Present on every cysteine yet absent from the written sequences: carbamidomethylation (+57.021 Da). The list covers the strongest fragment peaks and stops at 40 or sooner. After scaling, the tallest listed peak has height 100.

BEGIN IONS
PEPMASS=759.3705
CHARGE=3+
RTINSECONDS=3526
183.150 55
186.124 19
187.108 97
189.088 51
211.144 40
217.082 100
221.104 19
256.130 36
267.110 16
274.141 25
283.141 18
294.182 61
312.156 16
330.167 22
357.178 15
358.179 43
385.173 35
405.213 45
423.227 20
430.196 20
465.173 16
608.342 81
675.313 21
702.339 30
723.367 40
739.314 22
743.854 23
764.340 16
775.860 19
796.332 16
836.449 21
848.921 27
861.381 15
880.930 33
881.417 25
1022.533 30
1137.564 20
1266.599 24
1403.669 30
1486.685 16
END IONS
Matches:
1. SVSELPIM[Oxidation]HQ[Deamidated]DWLN[Deamidated]GKEFK (confidence 98%)
Modifications: oxidation on M8, deamidation on Q10 and deamidation on N14; Monoisotopic mass: 2275.0831 Da; Mass error: +2.9 ppm; Intensity explained: 86%; Bond coverage: 13 of 18; Neutral mass: 2275.090 Da
What each peak is: 294.182 -> y2, 423.227 -> y3, 608.342 -> y5, 723.367 -> y6, 836.449 -> y7, 1022.533 -> y8, 1137.564 -> y9, 1266.599 -> y10, 1403.669 -> y11, 702.339 -> y11²⁺, 775.860 -> y12²⁺, 880.930 -> y14²⁺, 187.108 -> b2, 274.141 -> b3, 405.213 -> y3-H2O, 743.854 -> y12-CH4SO²⁺, 848.921 -> y14-CH4SO²⁺, 256.130 -> b3-H2O, 385.173 -> b4-H2O, 183.150 -> internal LP-CO, 186.124 -> internal GK, 189.088 -> internal SE-CO, 211.144 -> internal LP, 217.082 -> internal SE, 267.110 -> internal HQ[Deamidated], 312.156 -> internal SEL-H2O, 330.167 -> internal SEL, 358.179 -> internal PIM[Oxidation], 430.196 -> internal N[Deamidated]GKE, 739.314 -> internal PIM[Oxidation]HQ[Deamidated]D

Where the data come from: Proteins were cut into peptides with trypsin. These are HCD spectra acquired on Q Exactive.